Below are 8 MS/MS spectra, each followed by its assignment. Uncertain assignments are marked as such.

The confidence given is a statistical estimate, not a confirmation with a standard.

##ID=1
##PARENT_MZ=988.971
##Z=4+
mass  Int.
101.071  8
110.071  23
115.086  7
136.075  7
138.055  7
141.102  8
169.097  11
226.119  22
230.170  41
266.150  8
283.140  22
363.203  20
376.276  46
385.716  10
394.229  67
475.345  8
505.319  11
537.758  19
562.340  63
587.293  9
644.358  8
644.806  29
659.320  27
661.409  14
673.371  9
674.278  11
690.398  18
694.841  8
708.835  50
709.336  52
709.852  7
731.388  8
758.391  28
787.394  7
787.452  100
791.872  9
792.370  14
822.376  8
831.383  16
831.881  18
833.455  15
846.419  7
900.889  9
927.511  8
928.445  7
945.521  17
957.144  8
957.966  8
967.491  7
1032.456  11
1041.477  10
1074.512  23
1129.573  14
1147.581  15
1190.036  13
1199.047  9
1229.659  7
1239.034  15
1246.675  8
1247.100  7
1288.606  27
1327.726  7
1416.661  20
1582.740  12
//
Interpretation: (tmt)-REESPMDVDQPS(ph)PSAQDTQSIVVSDGTPQGEK(tmt) (95%)
Modified residues: a TMT 6/10/11-plex tag on the N-terminus, phosphorylation on S12 and a TMT 6/10/11-plex tag on K32; Calculated monoisotopic mass: 3951.8451 Da; Backbone bonds with an ion: 14 of 31
Identified fragments:
| m/z | ion |
|---|---|
| 101.071 | immonium Q |
| 226.119 | int(QP) |
| 230.170 | tag ion |
| 283.140 | int(PQG) |
| 376.276 | y1 |
| 385.716 | y5-NH3++ |
| 394.229 | y5++ |
| 505.319 | y2 |
| 537.758 | b7++ |
| 562.340 | y3 |
| 587.293 | b8++ |
| 644.358 | b3 |
| 644.806 | b9++ |
| 690.398 | y4 |
| 708.835 | b10++ |
| 709.336 | b10++ isotope |
| 731.388 | b4 |
| 787.452 | y5 |
| 791.872 | b12-H3PO4++ |
| 792.370 | b12-H3PO4++ isotope |
| 927.511 | y7-H2O |
| 945.521 | y7 |
| 1032.456 | b16++ |
| 1074.512 | b7 |
| 1129.573 | y9-H2O |
| 1147.581 | y9 |
| 1199.047 | b20-H3PO4++ |
| 1239.034 | b20-H2O++ |
| 1288.606 | b9 |
| 1416.661 | b10 |
| 1582.740 | b12-H3PO4 |

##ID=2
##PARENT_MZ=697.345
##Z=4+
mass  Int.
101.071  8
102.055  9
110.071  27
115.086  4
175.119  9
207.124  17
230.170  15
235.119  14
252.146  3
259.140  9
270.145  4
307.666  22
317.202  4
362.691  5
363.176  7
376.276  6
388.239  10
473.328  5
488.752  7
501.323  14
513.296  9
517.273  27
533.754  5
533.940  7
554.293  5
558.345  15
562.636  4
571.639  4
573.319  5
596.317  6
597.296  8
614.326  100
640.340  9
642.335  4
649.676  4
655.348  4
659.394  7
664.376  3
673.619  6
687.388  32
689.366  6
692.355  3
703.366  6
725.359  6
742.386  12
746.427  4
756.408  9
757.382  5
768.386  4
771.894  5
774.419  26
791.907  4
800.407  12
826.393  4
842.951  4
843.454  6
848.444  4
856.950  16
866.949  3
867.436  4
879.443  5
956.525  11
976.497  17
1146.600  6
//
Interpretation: (tmt)-SALGESIS(ph)PTGGHHGLPHQPPASSR (95%)
Modified residues: a TMT 6/10/11-plex tag on the N-terminus and phosphorylation on S8; Calculated monoisotopic mass: 2785.3500 Da; Backbone bonds with an ion: 14 of 24; Taxon: Rattus norvegicus
Identified fragments:
| m/z | ion |
|---|---|
| 101.071 | immonium Q |
| 102.055 | immonium E |
| 110.071 | immonium H |
| 175.119 | y1 |
| 207.124 | int(PH-CO) |
| 230.170 | tag ion |
| 235.119 | int(PH) |
| 259.140 | y5++ |
| 307.666 | y6++ |
| 317.202 | b1 |
| 362.691 | y7-H2O++ |
| 363.176 | int(PHQ) |
| 388.239 | b2 |
| 473.328 | a3 |
| 488.752 | y9++ |
| 501.323 | b3 |
| 517.273 | y5 |
| 558.345 | b4 |
| 596.317 | y6-H2O |
| 597.296 | y6-NH3 |
| 614.326 | y6 |
| 642.335 | y12++ |
| 659.394 | a5 |
| 687.388 | b5 |
| 703.366 | b13-H3PO4++ |
| 725.359 | y7-NH3 |
| 742.386 | y7 |
| 746.427 | a6 |
| 756.408 | b6-H2O |
| 771.894 | b14-H3PO4++ |
| 774.419 | b6 |
| 800.407 | b15-H3PO4++ |
| 856.950 | b16-H3PO4++ |
| 879.443 | y8 |
| 956.525 | b8-H3PO4 |
| 976.497 | y9 |
| 1146.600 | y11 |

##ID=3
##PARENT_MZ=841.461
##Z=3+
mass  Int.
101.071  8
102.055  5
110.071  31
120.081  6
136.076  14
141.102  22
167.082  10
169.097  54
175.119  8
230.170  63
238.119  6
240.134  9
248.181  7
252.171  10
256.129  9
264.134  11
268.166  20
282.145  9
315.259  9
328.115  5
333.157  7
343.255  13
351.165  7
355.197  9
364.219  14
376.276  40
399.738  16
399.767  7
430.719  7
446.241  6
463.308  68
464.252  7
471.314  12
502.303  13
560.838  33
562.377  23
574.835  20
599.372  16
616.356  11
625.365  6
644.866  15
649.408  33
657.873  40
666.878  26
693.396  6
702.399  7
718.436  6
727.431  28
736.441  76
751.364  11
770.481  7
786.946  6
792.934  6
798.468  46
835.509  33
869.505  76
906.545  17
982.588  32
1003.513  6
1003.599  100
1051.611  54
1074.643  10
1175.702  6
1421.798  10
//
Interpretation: (tmt)-LQQQAALS(ph)PTTAPAVSSVSK(tmt) (99%)
Modified residues: a TMT 6/10/11-plex tag on the N-terminus, phosphorylation on S8 and a TMT 6/10/11-plex tag on K20; Calculated monoisotopic mass: 2521.3559 Da; Backbone bonds with an ion: 16 of 19; Taxon: Rattus norvegicus
Identified fragments:
| m/z | ion |
|---|---|
| 101.071 | immonium Q |
| 141.102 | int(AP-CO) |
| 169.097 | int(AP) |
| 230.170 | tag ion |
| 240.134 | int(APA) |
| 268.166 | int(PAV) |
| 315.259 | a1 |
| 343.255 | b1 |
| 355.197 | int(PAVS) |
| 376.276 | y1 |
| 463.308 | y2 |
| 471.314 | b2 |
| 502.303 | y8++ |
| 562.377 | y3 |
| 599.372 | b3 |
| 649.408 | y4 |
| 718.436 | y5-H2O |
| 727.431 | b4 |
| 736.441 | y5 |
| 798.468 | b5 |
| 835.509 | y6 |
| 869.505 | b6 |
| 906.545 | y7 |
| 982.588 | b7 |
| 1003.599 | y8 |
| 1051.611 | b8-H3PO4 |
| 1074.643 | y9 |
| 1421.798 | b12-H3PO4 |

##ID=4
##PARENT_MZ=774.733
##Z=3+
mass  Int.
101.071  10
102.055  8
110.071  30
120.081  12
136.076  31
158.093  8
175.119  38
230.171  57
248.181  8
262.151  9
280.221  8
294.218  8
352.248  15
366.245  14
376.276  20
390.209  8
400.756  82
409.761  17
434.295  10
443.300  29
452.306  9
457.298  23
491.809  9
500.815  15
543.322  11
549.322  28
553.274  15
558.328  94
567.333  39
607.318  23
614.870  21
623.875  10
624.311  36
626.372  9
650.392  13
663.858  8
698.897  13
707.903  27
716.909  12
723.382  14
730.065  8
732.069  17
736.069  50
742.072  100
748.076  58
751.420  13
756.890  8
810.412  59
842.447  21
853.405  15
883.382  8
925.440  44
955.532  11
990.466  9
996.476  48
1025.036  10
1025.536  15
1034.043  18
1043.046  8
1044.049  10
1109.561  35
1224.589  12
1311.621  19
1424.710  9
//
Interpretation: (tmt)-K(tmt)GSS(ph)ISDLADSVAYQSR (95%)
Modified residues: a TMT 6/10/11-plex tag on the N-terminus, a TMT 6/10/11-plex tag on K1 and phosphorylation on S4; Calculated monoisotopic mass: 2321.1670 Da; Backbone bonds with an ion: 15 of 16
Identified fragments:
| m/z | ion |
|---|---|
| 101.071 | immonium Q |
| 136.076 | immonium Y |
| 158.093 | y1-NH3 |
| 175.119 | y1 |
| 230.171 | tag ion |
| 262.151 | y2 |
| 294.218 | b1++ |
| 366.245 | b3++ |
| 390.209 | y3 |
| 400.756 | b4-H3PO4++ |
| 457.298 | b5-H3PO4++ |
| 500.815 | b6-H3PO4++ |
| 553.274 | y4 |
| 558.328 | b7-H3PO4++ |
| 607.318 | b7++ |
| 614.870 | b8-H3PO4++ |
| 624.311 | y5 |
| 650.392 | b9-H3PO4++ |
| 663.858 | b8++ |
| 707.903 | b10-H3PO4++ |
| 723.382 | y6 |
| 742.072 | p-H3PO4+++ |
| 751.420 | b11-H3PO4++ |
| 756.890 | b10++ |
| 810.412 | y7 |
| 925.440 | y8 |
| 996.476 | y9 |
| 1109.561 | y10 |
| 1224.589 | y11 |
| 1311.621 | y12 |
| 1424.710 | y13 |

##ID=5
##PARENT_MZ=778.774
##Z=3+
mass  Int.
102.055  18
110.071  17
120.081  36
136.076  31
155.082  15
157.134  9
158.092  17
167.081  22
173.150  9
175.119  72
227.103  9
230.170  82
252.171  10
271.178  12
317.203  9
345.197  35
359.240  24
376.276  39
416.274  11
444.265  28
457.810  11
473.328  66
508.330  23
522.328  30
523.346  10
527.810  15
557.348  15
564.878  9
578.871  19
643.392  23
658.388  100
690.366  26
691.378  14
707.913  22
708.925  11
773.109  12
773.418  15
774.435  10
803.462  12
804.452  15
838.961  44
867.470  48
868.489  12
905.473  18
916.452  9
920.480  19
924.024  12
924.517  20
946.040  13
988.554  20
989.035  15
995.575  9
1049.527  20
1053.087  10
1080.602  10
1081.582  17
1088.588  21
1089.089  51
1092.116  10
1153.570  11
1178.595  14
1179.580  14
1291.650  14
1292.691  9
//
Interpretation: (tmt)-DVIK(tmt)EIEEFDGLEALR (99%)
Modified residues: a TMT 6/10/11-plex tag on the N-terminus and a TMT 6/10/11-plex tag on K4; Calculated monoisotopic mass: 2333.2884 Da; Backbone bonds with an ion: 13 of 15
Identified fragments:
| m/z | ion |
|---|---|
| 102.055 | immonium E |
| 120.081 | immonium F |
| 158.092 | y1-NH3 |
| 175.119 | y1 |
| 230.170 | tag ion |
| 271.178 | y2-NH3 |
| 317.203 | a1 |
| 345.197 | b1 |
| 359.240 | y3 |
| 416.274 | a2 |
| 444.265 | b2 |
| 457.810 | b4++ |
| 522.328 | b5++ |
| 557.348 | b3 |
| 578.871 | b6++ |
| 643.392 | b7++ |
| 658.388 | y6 |
| 707.913 | b8++ |
| 773.418 | y7 |
| 838.961 | b10++ |
| 867.470 | b11++ |
| 920.480 | y8 |
| 1049.527 | y9 |
| 1080.602 | b15++ |
| 1291.650 | y11 |

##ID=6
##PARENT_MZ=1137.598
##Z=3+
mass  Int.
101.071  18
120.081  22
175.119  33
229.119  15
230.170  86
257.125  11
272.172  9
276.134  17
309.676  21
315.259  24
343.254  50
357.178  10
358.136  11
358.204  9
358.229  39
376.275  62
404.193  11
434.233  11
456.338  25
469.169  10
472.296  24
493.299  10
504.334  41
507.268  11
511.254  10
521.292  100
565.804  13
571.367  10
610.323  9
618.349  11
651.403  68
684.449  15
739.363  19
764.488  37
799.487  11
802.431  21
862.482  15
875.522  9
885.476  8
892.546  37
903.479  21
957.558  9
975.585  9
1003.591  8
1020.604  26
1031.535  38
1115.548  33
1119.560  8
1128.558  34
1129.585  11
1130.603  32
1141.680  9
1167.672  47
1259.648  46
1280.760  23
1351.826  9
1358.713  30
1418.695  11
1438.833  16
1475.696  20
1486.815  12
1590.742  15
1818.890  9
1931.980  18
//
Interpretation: (tmt)-QYPPSTQVEVQNDGAESAIFQQLFQK(tmt) (99%)
Modified residues: a TMT 6/10/11-plex tag on the N-terminus and a TMT 6/10/11-plex tag on K26; Calculated monoisotopic mass: 3409.7560 Da; Backbone bonds with an ion: 18 of 25; Taxon: Rattus norvegicus
Identified fragments:
| m/z | ion |
|---|---|
| 101.071 | immonium Q |
| 120.081 | immonium F |
| 229.119 | int(VE) |
| 230.170 | tag ion |
| 257.125 | int(QQ) |
| 276.134 | int(FQ) |
| 357.178 | int(QVE) |
| 358.136 | int(QND) |
| 358.229 | b1 |
| 376.275 | y1 |
| 404.193 | int(FQQ) |
| 493.299 | a2 |
| 504.334 | y2 |
| 511.254 | int(PPSTQ) |
| 521.292 | b2 |
| 610.323 | int(PPSTQV) |
| 618.349 | b3 |
| 651.403 | y3 |
| 764.488 | y4 |
| 802.431 | b5 |
| 875.522 | y5-NH3 |
| 892.546 | y5 |
| 903.479 | b6 |
| 1020.604 | y6 |
| 1031.535 | b7 |
| 1130.603 | b8 |
| 1167.672 | y7 |
| 1259.648 | b9 |
| 1280.760 | y8 |
| 1358.713 | b10 |
| 1438.833 | y10 |

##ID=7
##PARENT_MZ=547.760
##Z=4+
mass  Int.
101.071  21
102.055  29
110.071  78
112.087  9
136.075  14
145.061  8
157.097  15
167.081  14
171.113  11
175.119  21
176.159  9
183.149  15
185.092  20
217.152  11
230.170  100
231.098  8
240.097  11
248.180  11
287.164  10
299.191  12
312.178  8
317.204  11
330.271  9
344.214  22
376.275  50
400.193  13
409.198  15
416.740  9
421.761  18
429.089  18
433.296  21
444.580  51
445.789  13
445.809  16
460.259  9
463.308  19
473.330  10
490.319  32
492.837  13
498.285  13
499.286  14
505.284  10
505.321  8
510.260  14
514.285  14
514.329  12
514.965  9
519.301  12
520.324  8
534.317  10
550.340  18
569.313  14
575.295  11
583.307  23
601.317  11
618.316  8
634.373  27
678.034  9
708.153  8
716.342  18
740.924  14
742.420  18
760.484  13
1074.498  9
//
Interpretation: (tmt)-SQS(ph)SDTEQPSPTSGGGK(tmt) (70%) / (tmt)-SQSS(ph)DTEQPSPTSGGGK(tmt) (15%) / (tmt)-S(ph)QSSDTEQPSPTSGGGK(tmt) (5%) / (tmt)-SQSSDT(ph)EQPSPTSGGGK(tmt) (5%)
These differ only in where the modification sits.
Taxon: Rattus norvegicus
Identified fragments for the first candidate:
| m/z | ion |
|---|---|
| 101.071 | immonium Q |
| 102.055 | immonium E |
| 217.152 | y2++ |
| 230.170 | tag ion |
| 317.204 | b1 |
| 376.275 | y1 |
| 416.740 | y7++ |
| 433.296 | y2 |
| 460.259 | y8++ |
| 490.319 | y3 |
| 514.285 | b3-H3PO4 |
| 601.317 | b4-H3PO4 |
| 634.373 | y5 |
| 716.342 | b5-H3PO4 |
| 1074.498 | b8-H3PO4 |

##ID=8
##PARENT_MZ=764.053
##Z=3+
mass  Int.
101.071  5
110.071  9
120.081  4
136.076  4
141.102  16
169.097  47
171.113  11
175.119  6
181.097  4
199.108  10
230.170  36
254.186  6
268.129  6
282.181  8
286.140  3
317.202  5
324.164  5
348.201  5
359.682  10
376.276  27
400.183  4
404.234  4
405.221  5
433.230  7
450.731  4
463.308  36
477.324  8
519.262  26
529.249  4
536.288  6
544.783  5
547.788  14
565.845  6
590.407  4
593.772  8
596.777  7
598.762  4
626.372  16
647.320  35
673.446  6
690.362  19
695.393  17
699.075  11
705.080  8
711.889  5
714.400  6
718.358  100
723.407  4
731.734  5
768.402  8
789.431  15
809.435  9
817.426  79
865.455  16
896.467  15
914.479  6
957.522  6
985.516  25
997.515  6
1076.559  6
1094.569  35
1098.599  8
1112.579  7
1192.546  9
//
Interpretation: (tmt)-SSDQAVPAIPTSNS(ph)YSK(tmt) (99%)
Modified residues: a TMT 6/10/11-plex tag on the N-terminus, phosphorylation on S14 and a TMT 6/10/11-plex tag on K17; Calculated monoisotopic mass: 2289.1296 Da; Backbone bonds with an ion: 12 of 16; Taxon: Rattus norvegicus
Identified fragments:
| m/z | ion |
|---|---|
| 101.071 | immonium Q |
| 136.076 | immonium Y |
| 141.102 | int(PA-CO) |
| 169.097 | int(PA) |
| 171.113 | int(AV) |
| 181.097 | int(PT-H2O) |
| 199.108 | int(PT) |
| 230.170 | tag ion |
| 268.129 | int(PTS-H2O) |
| 282.181 | int(PAI) |
| 286.140 | int(PTS) |
| 317.202 | b1 |
| 348.201 | y4-H3PO4++ |
| 376.276 | y1 |
| 400.183 | int(PTSN) |
| 404.234 | b2 |
| 405.221 | y5-H3PO4++ |
| 463.308 | y2 |
| 519.262 | b3 |
| 547.788 | y8-H3PO4++ |
| 596.777 | y8++ |
| 626.372 | y3 |
| 647.320 | b4 |
| 690.362 | a5 |
| 695.393 | y4-H3PO4 |
| 718.358 | b5 |
| 789.431 | a6 |
| 809.435 | y5-H3PO4 |
| 817.426 | b6 |
| 896.467 | b7-H2O |
| 914.479 | b7 |
| 957.522 | a8 |
| 985.516 | b8 |
| 997.515 | y7-H3PO4 |
| 1094.569 | y8-H3PO4 |
| 1098.599 | b9 |
| 1192.546 | y8 |

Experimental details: Source species: Rattus norvegicus. enzyme=trypsin. The data come from LTQ Orbitrap Elite.